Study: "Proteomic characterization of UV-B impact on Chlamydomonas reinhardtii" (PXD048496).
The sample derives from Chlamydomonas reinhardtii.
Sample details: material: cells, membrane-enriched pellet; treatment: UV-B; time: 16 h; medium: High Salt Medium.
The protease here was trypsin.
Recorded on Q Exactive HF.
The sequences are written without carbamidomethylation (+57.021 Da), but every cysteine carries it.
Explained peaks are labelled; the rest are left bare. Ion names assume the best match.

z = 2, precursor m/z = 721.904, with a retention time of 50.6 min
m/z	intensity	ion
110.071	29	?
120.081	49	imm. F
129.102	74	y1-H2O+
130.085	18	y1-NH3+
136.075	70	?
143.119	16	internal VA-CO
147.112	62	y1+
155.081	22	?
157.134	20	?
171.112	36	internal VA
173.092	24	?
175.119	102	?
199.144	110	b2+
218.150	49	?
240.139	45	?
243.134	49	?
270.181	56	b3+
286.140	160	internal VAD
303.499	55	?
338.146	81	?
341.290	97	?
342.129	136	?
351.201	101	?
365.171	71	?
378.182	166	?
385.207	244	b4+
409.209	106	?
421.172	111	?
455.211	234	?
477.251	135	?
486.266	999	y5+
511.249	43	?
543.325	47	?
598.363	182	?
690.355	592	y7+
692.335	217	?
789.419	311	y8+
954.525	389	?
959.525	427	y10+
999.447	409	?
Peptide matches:
1. VVADVGLVGFPNAGK | 99%
Modifications: none; Elemental formula: C66H107N17O19; Monoisotopic mass: 1441.7929 Da; Share of listed intensity explained: 51%; Protein: Uncharacterized protein (CHLRE_09g395600v5, A0A2K3DD73); Precursor neutral mass: 1441.793 Da